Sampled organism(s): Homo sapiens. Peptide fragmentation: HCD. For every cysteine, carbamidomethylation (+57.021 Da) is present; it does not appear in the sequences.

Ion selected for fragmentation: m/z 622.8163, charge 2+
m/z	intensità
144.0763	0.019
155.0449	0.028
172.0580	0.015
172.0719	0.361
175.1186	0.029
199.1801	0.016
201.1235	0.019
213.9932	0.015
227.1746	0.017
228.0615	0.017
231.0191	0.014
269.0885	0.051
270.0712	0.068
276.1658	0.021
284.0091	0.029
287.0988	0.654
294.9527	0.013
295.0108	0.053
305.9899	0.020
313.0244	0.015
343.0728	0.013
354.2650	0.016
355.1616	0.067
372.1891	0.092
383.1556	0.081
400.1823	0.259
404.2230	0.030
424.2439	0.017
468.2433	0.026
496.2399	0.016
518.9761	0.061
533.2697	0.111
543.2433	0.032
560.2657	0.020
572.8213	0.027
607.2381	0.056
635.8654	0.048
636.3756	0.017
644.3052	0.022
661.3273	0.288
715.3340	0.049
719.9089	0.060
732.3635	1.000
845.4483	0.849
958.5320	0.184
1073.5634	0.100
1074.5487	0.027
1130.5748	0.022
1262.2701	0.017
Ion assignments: 175.1186: y1 | 276.1658: y2 | 404.2230: y3 | 533.2697: y4 | 661.3273: y5 | 732.3635: y6 | 845.4483: y7 | 958.5320: y8 | 1073.5634: y9 | 1130.5748: y10 | 172.0719: b2 | 287.0988: b3 | 400.1823: b4 | 644.3052: y5-17 | 715.3340: y6-17 | 155.0449: b2-17 | 269.0885: b3-18 | 270.0712: b3-17 | 383.1556: b4-17 | 496.2399: b5-17 | 144.0763: a2 | 372.1891: a4 | 199.1801: internal II-28 | 227.1746: internal II
Peptide matches:
1. NGDIIAQEQTR (prob. 0.99)
Mods: none; Chemical formula: C50H85N17O20; Matched intensity: 86%; From protein: Dihydropyrimidinase-related protein 3 (DPYSL3, Q14195); Location: 201-211; Species: Homo sapiens